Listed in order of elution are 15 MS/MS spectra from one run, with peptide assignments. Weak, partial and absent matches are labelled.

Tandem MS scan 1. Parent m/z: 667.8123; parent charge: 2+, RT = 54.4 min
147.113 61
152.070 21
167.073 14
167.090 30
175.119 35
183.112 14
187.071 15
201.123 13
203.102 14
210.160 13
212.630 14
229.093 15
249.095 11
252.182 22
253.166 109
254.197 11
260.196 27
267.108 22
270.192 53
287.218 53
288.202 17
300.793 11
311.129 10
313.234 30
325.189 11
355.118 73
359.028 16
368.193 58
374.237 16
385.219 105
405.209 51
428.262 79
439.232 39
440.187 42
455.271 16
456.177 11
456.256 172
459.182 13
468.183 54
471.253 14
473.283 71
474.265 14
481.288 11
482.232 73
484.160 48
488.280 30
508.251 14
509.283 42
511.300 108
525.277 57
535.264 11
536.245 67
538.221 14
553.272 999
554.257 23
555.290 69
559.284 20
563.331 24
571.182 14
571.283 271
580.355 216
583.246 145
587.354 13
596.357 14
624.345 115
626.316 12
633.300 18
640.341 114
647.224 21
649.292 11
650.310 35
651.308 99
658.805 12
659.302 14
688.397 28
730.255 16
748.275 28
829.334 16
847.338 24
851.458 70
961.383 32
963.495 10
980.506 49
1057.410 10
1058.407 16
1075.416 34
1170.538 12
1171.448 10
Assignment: C(+57.02)GHEYTVNNLK
Reliability: very strong
Matched intensity: 15%
Identified fragments: y_1 (147.113), y_2 (260.196), b_3 (355.118), y_3 (374.237), y_4-NH3 (471.253), b_4 (484.160), y_4 (488.280), b_9^2+ (538.221), y_9^2+ (559.284), y_5 (587.354), b_5 (647.224), precursor-H2O^2+ (658.805), precursor-NH3^2+ (659.302), y_6 (688.397), b_6-H2O (730.255), b_6 (748.275), b_7-H2O (829.334), b_7 (847.338), y_7 (851.458), b_8 (961.383), y_8 (980.506), b_9-H2O (1057.410), b_9-NH3 (1058.407), b_9 (1075.416)

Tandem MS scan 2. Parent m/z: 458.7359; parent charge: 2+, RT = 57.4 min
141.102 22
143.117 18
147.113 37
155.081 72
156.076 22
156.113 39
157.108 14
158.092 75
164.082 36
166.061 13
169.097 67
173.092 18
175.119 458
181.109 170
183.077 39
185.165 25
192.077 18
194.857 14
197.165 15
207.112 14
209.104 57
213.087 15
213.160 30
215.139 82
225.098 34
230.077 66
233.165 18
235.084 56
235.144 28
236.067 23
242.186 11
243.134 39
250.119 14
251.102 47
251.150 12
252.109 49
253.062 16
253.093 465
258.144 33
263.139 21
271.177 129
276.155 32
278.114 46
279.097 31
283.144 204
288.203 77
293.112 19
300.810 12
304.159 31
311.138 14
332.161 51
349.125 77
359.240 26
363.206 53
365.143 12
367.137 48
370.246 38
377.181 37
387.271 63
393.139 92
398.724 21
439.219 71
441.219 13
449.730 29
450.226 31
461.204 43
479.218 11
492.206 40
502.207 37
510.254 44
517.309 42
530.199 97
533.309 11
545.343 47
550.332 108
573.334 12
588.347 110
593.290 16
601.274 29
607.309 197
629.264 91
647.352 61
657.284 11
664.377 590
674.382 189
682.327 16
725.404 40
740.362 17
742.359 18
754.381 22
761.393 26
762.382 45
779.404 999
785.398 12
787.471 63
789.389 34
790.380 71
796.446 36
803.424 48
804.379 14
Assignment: HDNYVIR
Reliability: very strong
Matched intensity: 60%
Identified fragments: y_1-H2O (157.108), y_1-NH3 (158.092), y_1 (175.119), int. VI-CO (185.165), int. VI (213.160), a_2 (225.098), int. DN (230.077), b_2-H2O (235.084), int. YV-CO (235.144), int. NY-CO (250.119), b_2 (253.093), int. YV (263.139), y_2-NH3 (271.177), int. NY (278.114), y_2 (288.203), b_3-H2O (349.125), b_3 (367.137), y_3-NH3 (370.246), int. NYV (377.181), y_3 (387.271), int. DNY (393.139), precursor-H2O^2+ (449.730), precursor-NH3^2+ (450.226), int. DNYV (492.206), a_4 (502.207), b_4 (530.199), y_4-NH3 (533.309), y_4 (550.332), a_5 (601.274), b_5 (629.264), y_5-NH3 (647.352), y_5 (664.377), y_6-H2O (761.393), y_6-NH3 (762.382), y_6 (779.404)

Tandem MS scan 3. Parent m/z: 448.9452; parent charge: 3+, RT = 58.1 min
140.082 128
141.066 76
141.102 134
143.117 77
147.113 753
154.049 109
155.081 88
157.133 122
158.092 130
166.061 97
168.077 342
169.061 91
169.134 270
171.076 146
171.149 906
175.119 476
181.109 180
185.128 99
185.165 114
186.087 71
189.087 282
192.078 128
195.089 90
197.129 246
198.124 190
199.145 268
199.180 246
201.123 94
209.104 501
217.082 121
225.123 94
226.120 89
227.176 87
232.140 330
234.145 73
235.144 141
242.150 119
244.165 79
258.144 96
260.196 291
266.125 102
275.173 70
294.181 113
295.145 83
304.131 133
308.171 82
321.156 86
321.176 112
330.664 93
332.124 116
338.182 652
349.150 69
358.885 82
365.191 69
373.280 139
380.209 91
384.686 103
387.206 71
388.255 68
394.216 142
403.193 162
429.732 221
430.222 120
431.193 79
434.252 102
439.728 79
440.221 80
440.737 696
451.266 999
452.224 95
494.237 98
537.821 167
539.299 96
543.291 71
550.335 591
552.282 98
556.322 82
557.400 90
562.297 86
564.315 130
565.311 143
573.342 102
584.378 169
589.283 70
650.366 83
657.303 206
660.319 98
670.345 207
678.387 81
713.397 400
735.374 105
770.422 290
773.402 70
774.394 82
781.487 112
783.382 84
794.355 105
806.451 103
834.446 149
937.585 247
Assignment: VVAHGVSHAILLK isolated at M+1
Reliability: very strong
Matched intensity: 22%
Identified fragments: y_1 (147.113), a_2 (171.149), b_2 (199.145), y_2 (260.196), int. AHG (266.125), int. VAH (308.171), y_10^3+ (358.885), int. VAHG (365.191), y_3 (373.280), b_8^2+ (394.216), b_9^2+ (429.732), y_10^2+ (537.821), y_5 (557.400), y_11^2+ (573.342), b_7 (650.366), y_7 (781.487), y_9 (937.585)

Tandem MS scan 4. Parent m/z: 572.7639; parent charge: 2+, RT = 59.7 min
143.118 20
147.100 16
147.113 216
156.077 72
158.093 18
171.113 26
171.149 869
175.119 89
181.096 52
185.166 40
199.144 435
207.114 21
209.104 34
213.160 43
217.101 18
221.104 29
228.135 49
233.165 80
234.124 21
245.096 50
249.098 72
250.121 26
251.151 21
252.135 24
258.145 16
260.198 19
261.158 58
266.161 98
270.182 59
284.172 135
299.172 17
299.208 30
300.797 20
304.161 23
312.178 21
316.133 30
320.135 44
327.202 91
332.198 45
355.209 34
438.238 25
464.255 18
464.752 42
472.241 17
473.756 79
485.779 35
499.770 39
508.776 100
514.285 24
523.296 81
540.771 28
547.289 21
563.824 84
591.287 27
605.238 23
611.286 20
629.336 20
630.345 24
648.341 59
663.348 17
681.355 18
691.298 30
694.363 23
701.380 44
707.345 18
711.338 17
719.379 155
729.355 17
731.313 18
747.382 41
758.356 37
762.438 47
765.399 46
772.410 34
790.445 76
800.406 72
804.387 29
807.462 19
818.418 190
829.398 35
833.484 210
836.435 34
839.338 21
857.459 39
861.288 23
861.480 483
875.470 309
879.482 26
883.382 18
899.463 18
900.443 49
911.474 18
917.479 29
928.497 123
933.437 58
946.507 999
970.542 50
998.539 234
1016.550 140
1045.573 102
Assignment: M(+15.99)PAAFMGM(+31.99)LK
Reliability: very weak
Competing matches: M(+15.99)PAAFM(+31.99)GMLK - very weak
Identified fragments, taking the likeliest candidate: y_1 (147.113), b_2-CH4SO (181.096), a_2 (217.101), b_2 (245.096), b_3-CH4SO (252.135), y_2 (260.198), b_3 (316.133), y_5 (611.286), y_6 (758.356), y_7 (829.398), y_8 (900.443)

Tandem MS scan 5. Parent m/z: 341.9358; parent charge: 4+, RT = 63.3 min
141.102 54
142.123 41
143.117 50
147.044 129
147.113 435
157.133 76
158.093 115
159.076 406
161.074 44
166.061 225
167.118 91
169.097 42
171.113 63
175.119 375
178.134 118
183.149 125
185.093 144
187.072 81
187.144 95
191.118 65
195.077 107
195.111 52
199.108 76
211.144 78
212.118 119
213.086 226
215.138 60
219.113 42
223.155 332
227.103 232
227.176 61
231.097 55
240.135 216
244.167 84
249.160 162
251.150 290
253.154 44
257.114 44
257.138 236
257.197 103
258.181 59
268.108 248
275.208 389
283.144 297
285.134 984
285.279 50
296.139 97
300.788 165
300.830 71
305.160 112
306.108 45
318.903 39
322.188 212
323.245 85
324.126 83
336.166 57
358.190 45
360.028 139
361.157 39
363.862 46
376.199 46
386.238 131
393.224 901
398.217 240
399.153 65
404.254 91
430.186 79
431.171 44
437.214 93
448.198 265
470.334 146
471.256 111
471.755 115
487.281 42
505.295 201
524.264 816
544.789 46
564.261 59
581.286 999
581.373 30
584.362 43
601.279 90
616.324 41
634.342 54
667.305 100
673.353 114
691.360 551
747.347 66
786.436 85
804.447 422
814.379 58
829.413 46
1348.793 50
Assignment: LYFHIGETEKK
Reliability: very strong
Matched intensity: 26%
Identified fragments: y_1 (147.113), y_5^3+ (212.118), a_2 (249.160), y_4^2+ (253.154), y_2-H2O (257.197), y_2-NH3 (258.181), y_2 (275.208), y_3-H2O (386.238), int. FHI (398.217), y_3 (404.254), int. HIGE (437.214), int. YFH (448.198), y_8^2+ (471.256), y_8^2+ 13C (471.755), y_4-H2O (487.281), y_4 (505.295), y_9^2+ (544.789), y_5-H2O (616.324), y_5 (634.342), y_6-H2O (673.353), y_6 (691.360), y_7-H2O (786.436), y_7 (804.447)

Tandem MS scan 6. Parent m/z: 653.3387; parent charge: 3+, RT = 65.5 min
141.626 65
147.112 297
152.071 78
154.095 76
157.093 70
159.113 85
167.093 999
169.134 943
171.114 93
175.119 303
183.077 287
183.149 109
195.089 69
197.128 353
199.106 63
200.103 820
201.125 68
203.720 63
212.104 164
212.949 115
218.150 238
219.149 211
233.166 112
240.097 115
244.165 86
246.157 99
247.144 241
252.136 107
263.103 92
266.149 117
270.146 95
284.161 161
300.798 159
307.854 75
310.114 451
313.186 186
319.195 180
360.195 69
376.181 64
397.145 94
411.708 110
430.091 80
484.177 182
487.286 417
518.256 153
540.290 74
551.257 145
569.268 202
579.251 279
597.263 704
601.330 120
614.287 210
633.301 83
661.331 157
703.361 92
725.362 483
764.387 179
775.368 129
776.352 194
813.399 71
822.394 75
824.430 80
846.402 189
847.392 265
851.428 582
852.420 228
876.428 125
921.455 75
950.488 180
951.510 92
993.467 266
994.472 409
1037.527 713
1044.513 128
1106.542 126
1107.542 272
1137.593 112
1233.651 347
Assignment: H(+57.02)DSSLKPVSVSYNPATAK
Reliability: weak
Competing matches: (+57.02)-HDSSLKPVSVSYNPATAK - weak
Identified fragments, taking the likeliest candidate: y_1 (147.112), a_1 (167.093), int. PV-CO (169.134), int. PV (197.128), y_2-NH3 (201.125), int. NP (212.104), y_2 (218.150), int. PAT-H2O (252.136), int. PVS-H2O (266.149), int. PAT (270.146), int. PVS (284.161), b_2 (310.114), y_3 (319.195), b_3 (397.145), b_7^2+ (411.708), b_4 (484.177), y_5 (487.286), a_5 (569.268), b_5-H2O (579.251), b_5 (597.263), y_6 (601.330), b_6 (725.362), y_7 (764.387), y_8 (851.428), y_9 (950.488), y_10 (1037.527), y_12 (1233.651)

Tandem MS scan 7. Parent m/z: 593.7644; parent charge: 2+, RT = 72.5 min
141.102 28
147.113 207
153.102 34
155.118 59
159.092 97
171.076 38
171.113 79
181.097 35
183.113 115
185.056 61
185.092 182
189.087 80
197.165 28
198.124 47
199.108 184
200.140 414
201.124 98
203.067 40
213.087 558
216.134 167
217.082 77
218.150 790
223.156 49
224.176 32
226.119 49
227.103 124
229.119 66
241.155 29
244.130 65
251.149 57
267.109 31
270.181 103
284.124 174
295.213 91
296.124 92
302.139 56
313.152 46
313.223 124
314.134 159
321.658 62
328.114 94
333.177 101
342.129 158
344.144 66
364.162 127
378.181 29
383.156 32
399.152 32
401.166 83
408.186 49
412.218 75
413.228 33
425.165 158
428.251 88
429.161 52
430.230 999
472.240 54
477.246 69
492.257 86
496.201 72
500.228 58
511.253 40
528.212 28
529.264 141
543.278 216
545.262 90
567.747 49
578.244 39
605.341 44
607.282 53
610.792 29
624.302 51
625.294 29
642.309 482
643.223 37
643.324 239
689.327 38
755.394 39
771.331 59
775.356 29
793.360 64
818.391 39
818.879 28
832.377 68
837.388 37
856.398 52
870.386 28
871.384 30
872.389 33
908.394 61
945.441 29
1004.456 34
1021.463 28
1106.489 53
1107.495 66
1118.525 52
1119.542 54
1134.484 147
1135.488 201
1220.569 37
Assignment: no peptide assigned

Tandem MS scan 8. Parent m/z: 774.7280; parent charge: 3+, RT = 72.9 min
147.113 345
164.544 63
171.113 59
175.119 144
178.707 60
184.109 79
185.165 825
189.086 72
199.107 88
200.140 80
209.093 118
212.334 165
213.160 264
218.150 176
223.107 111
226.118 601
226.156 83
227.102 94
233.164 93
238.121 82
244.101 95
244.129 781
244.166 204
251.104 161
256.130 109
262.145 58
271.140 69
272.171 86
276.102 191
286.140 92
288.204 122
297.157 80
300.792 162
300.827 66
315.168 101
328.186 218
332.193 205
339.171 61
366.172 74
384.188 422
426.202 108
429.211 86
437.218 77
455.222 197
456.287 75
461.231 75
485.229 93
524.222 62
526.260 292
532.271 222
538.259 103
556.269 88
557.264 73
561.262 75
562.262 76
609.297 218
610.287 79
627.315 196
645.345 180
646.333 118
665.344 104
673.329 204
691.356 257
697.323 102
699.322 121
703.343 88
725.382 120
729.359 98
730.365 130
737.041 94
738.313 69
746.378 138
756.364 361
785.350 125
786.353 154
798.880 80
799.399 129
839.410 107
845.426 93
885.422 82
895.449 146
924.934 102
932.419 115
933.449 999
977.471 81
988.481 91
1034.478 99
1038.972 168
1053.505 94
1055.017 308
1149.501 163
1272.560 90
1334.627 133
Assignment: IVDKPGDHDRETLEAIAENAK isolated at M+1
Reliability: very strong
Matched intensity: 35%
Identified fragments: y_1 (147.113), a_2 (185.165), y_2-H2O (200.140), b_2 (213.160), y_2 (218.150), y_3-NH3 (315.168), b_3 (328.186), y_3 (332.193), b_4 (456.287), y_4 (461.231), int. DHDR (524.222), y_5 (532.271), y_6 (645.345), b_12-H2O^2+ (673.329), b_7 (725.382), y_13^2+ (730.365), y_8 (845.426), b_16^2+ (895.449), y_17-NH3^2+ (924.934), y_17^2+ (933.449), b_9 (977.471), y_18-H2O^2+ (988.481), y_19^2+ (1055.017)

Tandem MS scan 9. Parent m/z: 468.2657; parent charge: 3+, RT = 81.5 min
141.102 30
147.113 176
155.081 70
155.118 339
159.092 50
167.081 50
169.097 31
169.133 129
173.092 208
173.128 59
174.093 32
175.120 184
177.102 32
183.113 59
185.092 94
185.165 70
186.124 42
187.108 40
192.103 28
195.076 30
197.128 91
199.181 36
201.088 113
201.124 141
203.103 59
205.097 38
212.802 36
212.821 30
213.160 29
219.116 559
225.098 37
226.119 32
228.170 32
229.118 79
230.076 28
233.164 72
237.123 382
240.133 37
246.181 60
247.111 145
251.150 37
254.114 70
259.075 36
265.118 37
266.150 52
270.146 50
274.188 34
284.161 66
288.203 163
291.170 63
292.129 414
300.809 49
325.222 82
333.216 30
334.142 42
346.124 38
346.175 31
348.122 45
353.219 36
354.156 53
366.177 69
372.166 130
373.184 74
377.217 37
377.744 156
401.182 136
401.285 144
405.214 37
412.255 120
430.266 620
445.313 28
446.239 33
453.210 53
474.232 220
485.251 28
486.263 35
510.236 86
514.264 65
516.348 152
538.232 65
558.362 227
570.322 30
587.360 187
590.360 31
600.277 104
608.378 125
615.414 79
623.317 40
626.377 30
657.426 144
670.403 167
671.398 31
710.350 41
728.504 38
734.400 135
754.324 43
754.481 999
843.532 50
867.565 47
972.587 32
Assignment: VETTEDLVAK(+57.02)LK
Reliability: very weak
Competing matches: VETTEDLVAKLK(+57.02) - very weak
Identified fragments, taking the likeliest candidate: y_1 (147.113), a_2 (201.124), b_2 (229.118), y_3 (445.313), y_4 (516.348), y_5 (615.414), y_6 (728.504), y_7 (843.532)

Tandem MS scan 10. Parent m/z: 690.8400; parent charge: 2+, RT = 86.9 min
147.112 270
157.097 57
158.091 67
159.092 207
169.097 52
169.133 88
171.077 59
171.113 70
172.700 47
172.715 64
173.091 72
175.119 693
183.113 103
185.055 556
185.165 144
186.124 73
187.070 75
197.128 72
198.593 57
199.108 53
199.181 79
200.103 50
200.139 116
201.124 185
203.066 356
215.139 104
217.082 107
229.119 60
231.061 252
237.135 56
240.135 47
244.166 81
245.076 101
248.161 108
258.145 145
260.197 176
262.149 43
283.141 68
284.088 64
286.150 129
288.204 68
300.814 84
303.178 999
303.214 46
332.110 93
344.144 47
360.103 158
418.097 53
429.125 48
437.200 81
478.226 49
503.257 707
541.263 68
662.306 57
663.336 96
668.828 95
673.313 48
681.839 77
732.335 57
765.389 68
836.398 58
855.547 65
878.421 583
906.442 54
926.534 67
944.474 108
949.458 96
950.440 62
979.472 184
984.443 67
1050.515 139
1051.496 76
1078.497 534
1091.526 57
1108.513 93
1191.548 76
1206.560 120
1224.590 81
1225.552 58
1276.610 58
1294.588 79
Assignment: ATLEAAIADAEQR with a sodium ion in place of a proton (+21.982 Da); the site is not settled
Reliability: strong
Identified fragments: y_1-NH3 (158.091), b_2 (173.091), y_1 (175.119), y_2-NH3 (286.150), y_2 (303.178), b_4 (437.200), y_4 (503.257), precursor-H2O^2+ (681.839), b_9 (878.421), y_9 (944.474), b_10 (949.458), b_11 (1078.497), y_11-NH3 (1191.548), b_12 (1206.560)

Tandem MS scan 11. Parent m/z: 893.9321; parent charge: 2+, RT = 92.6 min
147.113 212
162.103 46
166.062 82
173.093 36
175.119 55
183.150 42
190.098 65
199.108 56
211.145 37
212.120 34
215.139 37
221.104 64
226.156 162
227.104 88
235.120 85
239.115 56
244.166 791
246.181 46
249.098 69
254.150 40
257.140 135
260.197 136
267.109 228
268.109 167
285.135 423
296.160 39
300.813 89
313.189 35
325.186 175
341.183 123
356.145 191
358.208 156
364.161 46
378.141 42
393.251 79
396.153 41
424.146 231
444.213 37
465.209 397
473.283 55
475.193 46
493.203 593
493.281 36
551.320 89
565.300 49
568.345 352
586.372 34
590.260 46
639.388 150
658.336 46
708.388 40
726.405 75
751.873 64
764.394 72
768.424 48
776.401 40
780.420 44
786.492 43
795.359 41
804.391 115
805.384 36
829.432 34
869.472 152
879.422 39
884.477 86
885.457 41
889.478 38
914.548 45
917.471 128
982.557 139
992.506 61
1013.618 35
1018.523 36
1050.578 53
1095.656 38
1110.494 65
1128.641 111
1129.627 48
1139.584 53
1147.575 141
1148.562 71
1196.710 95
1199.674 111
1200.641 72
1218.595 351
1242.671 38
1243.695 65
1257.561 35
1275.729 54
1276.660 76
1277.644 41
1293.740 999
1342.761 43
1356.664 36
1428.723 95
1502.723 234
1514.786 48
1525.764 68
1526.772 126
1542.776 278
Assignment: FHPEHFLDAQGN(+0.98)FVK
Reliability: moderate
Identified fragments: y_1 (147.113), y_2 (246.181), a_2 (257.140), b_2 (285.135), y_3 (393.251), y_5 (565.300), y_13^2+ (751.873), y_7 (764.394), b_6 (795.359), y_8 (879.422), y_9 (992.506), y_10 (1139.584), y_13 (1502.723)

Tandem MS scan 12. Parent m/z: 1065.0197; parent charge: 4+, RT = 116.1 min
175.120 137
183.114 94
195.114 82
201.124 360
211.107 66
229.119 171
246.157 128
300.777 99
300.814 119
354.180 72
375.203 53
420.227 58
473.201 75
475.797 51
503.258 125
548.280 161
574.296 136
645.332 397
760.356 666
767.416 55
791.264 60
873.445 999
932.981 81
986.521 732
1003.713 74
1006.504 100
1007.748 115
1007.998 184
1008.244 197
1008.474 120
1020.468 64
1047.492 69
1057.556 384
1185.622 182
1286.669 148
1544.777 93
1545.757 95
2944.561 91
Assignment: EVPPPQQPLRPPSPAEDEKM(+15.99)PPYDEETQAIIDAAQEAR isolated at M+1
Reliability: weak
Identified fragments: y_1 (175.120), int. PP (195.114), a_2 (201.124), b_2-H2O (211.107), b_2 (229.119), y_2 (246.157), int. PQQ (354.180), y_3 (375.203), int. PPPQ (420.227), int. PPYD (473.201), y_4 (503.258), int. PPPQQ (548.280), y_5 (574.296), y_6 (645.332), y_7 (760.356), b_8 (873.445), b_9 (986.521), y_10 (1057.556), y_11 (1185.622), y_12 (1286.669), y_14 (1544.777)

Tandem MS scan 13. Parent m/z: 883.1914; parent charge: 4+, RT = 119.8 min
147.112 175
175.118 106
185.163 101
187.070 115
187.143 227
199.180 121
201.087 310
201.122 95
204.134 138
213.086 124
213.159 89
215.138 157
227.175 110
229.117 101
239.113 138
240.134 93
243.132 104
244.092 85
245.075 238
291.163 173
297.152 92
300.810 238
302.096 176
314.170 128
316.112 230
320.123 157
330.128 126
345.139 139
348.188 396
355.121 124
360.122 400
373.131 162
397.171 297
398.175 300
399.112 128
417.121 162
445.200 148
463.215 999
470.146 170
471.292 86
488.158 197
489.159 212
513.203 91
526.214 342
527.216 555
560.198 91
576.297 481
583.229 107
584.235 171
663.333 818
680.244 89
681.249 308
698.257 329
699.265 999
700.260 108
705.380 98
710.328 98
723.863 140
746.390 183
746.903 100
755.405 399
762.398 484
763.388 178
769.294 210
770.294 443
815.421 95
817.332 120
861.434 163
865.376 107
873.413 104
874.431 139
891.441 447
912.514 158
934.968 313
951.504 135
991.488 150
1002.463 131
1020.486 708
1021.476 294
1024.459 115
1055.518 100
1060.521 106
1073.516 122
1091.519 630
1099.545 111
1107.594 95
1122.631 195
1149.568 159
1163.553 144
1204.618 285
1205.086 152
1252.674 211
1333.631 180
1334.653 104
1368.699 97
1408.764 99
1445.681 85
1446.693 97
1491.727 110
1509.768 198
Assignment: TIGTKPVAHIDQFTPDM(+15.99)LGSAELAEEVSLN(+0.98)GSGK
Reliability: strong
Matched intensity: 48%
Identified fragments: y_1 (147.112), a_2 (187.143), int. AE (201.087), int. SL (201.122), y_2 (204.134), int. PD (213.086), b_2 (215.138), int. ID (229.117), int. EL (243.132), int. DQ (244.092), y_3 (291.163), int. AEL (314.170), int. AEE (330.128), int. GSAE (345.139), y_4 (348.188), int. PDM(+15.99) (360.122), y_5-H2O (445.200), y_5 (463.215), y_6 (576.297), y_7 (663.333), b_14-H2O^2+ (746.390), b_14-NH3^2+ (746.903), b_14^2+ (755.405), y_8 (762.398), b_16^2+ (861.434), y_9-NH3 (874.431), y_9 (891.441), b_17^2+ (934.968), b_18^2+ (991.488), y_10-H2O (1002.463), y_10 (1020.486), y_11-H2O (1073.516), y_11 (1091.519), b_22^2+ (1163.553), y_12 (1204.618), y_13 (1333.631), b_13 (1408.764), y_15 (1491.727)

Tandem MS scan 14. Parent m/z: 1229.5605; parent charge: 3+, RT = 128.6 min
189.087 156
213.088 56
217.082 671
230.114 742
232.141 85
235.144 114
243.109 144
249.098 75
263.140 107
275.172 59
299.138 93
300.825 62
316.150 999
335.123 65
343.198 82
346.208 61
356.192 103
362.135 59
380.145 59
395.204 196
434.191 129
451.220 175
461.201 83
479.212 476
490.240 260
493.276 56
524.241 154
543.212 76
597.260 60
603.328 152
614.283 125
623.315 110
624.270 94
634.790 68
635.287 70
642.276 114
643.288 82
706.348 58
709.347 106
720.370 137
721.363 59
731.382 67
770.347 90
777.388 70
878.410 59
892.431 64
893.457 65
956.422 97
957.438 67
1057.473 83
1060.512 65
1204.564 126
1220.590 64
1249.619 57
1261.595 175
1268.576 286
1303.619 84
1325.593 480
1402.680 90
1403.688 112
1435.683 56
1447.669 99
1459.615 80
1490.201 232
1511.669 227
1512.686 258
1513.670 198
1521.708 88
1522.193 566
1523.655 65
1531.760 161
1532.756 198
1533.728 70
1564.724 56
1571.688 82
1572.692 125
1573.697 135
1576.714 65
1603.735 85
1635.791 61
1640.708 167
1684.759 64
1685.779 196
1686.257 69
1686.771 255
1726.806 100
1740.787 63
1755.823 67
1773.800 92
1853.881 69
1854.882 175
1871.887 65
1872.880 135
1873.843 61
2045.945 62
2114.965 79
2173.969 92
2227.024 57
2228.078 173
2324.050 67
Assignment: SEVYYPGETVVHGPGEATAVEWGPNTWM(+15.99)VEYGR isolated at M+3
Reliability: very strong
Matched intensity: 50%
Identified fragments: a_2 (189.087), b_2 (217.082), y_2 (232.141), int. VY-CO (235.144), int. VY (263.140), b_3 (316.150), int. ATAV (343.198), y_3 (395.204), a_4 (451.220), b_4-H2O (461.201), b_4 (479.212), y_4 (524.241), a_5 (614.283), y_5 (623.315), b_5-H2O (624.270), y_10^2+ (634.790), y_10^2+ 13C (635.287), b_5 (642.276), y_6-CH4SO (706.348), y_6 (770.347), y_7-CH4SO (892.431), y_7 (956.422), y_8 (1057.473), y_11-CH4SO (1261.595), y_10 (1268.576), y_11 (1325.593), y_26-H2O^2+ (1435.683), y_12-CH4SO (1447.669), y_12 (1511.669), y_28-H2O^2+ (1512.686), y_28^2+ (1521.708), b_28-H2O^2+ (1522.193), b_29-H2O^2+ (1571.688), y_13-CH4SO (1576.714), y_13 (1640.708), y_30^2+ (1684.759), b_18 (1873.843)

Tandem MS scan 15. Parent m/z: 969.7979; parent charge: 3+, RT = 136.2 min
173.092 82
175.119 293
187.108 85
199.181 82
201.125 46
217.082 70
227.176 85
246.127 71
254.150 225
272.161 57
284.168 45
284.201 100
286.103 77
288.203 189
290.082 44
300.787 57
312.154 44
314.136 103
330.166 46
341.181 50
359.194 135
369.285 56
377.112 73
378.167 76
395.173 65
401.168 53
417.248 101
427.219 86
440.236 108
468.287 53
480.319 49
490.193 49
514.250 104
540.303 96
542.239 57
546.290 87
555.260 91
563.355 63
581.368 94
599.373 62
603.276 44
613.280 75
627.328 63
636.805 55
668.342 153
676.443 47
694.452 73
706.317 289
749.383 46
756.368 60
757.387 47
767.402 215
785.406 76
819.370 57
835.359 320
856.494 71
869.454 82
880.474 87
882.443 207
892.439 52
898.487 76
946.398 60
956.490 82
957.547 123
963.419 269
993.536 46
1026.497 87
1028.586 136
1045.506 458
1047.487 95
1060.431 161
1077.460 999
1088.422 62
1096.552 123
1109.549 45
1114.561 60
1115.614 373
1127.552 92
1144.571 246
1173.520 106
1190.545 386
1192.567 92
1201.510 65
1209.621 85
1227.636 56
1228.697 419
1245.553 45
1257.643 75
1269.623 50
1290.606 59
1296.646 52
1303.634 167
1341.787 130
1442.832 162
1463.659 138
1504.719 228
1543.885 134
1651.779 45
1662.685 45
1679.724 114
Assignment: ATVSPTDILSEISEC(+57.02)LINQEC(+57.02)EEIR isolated at M+1
Reliability: very strong
Matched intensity: 52%
Identified fragments: b_2 (173.092), y_1 (175.119), int. VS (187.108), int. IL-CO (199.181), int. TV (201.125), int. TD (217.082), int. IL (227.176), b_3-H2O (254.150), b_3 (272.161), y_2 (288.203), int. EC(+57.02) (290.082), int. TDI-H2O (312.154), int. PTD (314.136), int. TDI (330.166), b_4-H2O (341.181), b_4 (359.194), int. SEC(+57.02) (377.112), int. SPTD (401.168), y_3 (417.248), int. PTDI (427.219), int. ISEC(+57.02) (490.193), int. PTDIL (540.303), y_4 (546.290), y_5 (706.317), b_8-H2O (767.402), b_8 (785.406), y_6 (835.359), b_9-H2O (880.474), b_9 (898.487), y_7-NH3 (946.398), y_7 (963.419), y_8-NH3 (1060.431), y_8 (1077.460), b_11-H2O (1096.552), b_11 (1114.561), y_9-NH3 (1173.520), y_9 (1190.545), b_12-H2O (1209.621), b_12 (1227.636), b_13-H2O (1296.646), y_10 (1303.634), y_11 (1463.659), y_13-NH3 (1662.685), y_13 (1679.724)

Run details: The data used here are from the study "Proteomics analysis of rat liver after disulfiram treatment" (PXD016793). Source organism: Rattus norvegicus. Sample conditions: strain: Sprague-Dawley; material: liver; treatment: disulfiram; dose: 100 mg/kg body weight; medium: standard diet; time: 12 weeks. For digestion, trypsin was used. Fragment spectra were generated by HCD and measured on Q Exactive.